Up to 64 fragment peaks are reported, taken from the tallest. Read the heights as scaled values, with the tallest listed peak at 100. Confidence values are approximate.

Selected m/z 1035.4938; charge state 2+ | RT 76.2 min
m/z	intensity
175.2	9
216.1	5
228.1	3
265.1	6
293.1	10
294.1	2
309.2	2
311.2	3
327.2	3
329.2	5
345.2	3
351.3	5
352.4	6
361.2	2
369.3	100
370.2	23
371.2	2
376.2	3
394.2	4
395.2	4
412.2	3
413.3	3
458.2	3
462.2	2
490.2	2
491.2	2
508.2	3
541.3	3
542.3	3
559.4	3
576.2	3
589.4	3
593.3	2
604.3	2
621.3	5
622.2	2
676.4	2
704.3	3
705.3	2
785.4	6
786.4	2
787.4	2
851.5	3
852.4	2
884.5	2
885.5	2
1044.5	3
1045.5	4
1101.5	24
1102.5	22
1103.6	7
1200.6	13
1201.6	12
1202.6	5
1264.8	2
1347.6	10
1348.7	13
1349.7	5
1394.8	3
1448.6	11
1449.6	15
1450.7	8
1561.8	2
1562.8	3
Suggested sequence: YETNLTFVGC[Carbamidomethyl]VGMLDPPR at M+1 - fairly high
PTMs: carbamidomethylation on C10
Formula: C91H141N23O28S2
Cleavages seen: 12 of 17
Organism: Homo sapiens
Measured neutral mass: 2068.973 Da (M+1 peak)
Annotation:
175.2	9	y1
216.1	5	?
228.1	3	?
265.1	6	a2
293.1	10	b2
294.1	2	?
309.2	2	?
311.2	3	?
327.2	3	?
329.2	5	?
345.2	3	?
351.3	5	y3-H2O
352.4	6	?
361.2	2	?
369.3	100	y3
370.2	23	y3 isotope
371.2	2	?
376.2	3	b3-H2O
394.2	4	b3
395.2	4	?
412.2	3	?
413.3	3	?
458.2	3	?
462.2	2	?
490.2	2	b4-H2O
491.2	2	b4-NH3
508.2	3	b4
541.3	3	?
542.3	3	?
559.4	3	?
576.2	3	?
589.4	3	?
593.3	2	a5
604.3	2	b5-NH3
621.3	5	b5
622.2	2	b5 isotope
676.4	2	?
704.3	3	b6-H2O
705.3	2	?
785.4	6	y7
786.4	2	y7 isotope
787.4	2	?
851.5	3	b7-H2O
852.4	2	?
884.5	2	y8
885.5	2	?
1044.5	3	y9
1045.5	4	?
1101.5	24	y10
1102.5	22	?
1103.6	7	?
1200.6	13	y11
1201.6	12	y11 isotope
1202.6	5	?
1264.8	2	?
1347.6	10	y12
1348.7	13	?
1349.7	5	?
1394.8	3	?
1448.6	11	y13
1449.6	15	?
1450.7	8	?
1561.8	2	y14
1562.8	3	?

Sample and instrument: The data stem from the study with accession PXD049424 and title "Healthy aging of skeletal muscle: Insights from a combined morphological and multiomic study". Derived from Homo sapiens. Label-free proteomic profiling of healthy human skeletal muscle biopsies from two groups, to describe molecular differences in muscle under physiological conditions. The proteomes of the two groups were compared as part of a combined morphological, transcriptomic and proteomic study. The sample: material: skeletal muscle biopsy; clinical group: healthy (no neuromuscular disorder); extract: whole tissue protein lysate, tryptic digest. Digestion: trypsin. Instrument: Orbitrap Fusion Lumos; fragmentation: HCD. MS2 resolution: low (0.5 m/z tolerance).